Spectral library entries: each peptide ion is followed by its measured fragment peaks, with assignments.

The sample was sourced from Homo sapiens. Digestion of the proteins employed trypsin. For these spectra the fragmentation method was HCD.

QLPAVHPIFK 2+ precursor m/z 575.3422
110.071[11] H immonium
120.081[8] F immonium
129.066[10]
129.102[13] y1-H2O
130.086[6] y1-NH3
136.075[5]
141.066[8]
141.102[7] internal PA-CO
147.113[14] y1
152.107[3]
169.097[16] internal PA
169.133[12]
171.076[3]
173.128[5]
175.119[6]
183.149[5] internal LP-CO
196.144[51]
197.128[60]
199.180[4]
209.140[4]
211.144[8] internal LP
214.155[100] a2
224.139[22] b2-H2O
225.123[5] b2-NH3
235.119[7] internal HP
242.150[15] b2
246.156[4]
268.166[9] internal PAV
276.170[5] y2-H2O
284.160[19]
294.181[28] y2
308.171[3] internal AVH
321.192[3] y5++
322.174[6] b3-NH3
330.192[8]
336.167[11]
348.203[5] internal HPI
358.212[6] internal PIF
376.223[3]
377.229[20]
392.230[4] b4-H2O
393.213[4] b4-NH3
405.224[41] internal PAVH
407.265[4] y3
412.230[6]
454.770[20] y8++
461.286[4]
491.298[3] b5-H2O
495.270[4] internal HPIF
502.277[10] internal PAVHP
504.318[73] y4
525.313[4]
558.263[3]
587.366[6]
615.361[11] internal PAVHPI
623.366[15]
641.377[21] y5
734.434[4]
735.449[14]
740.445[12] y6
762.429[9]
780.435[3]
811.481[18] y7
908.534[68] y8
Match confidence: almost certain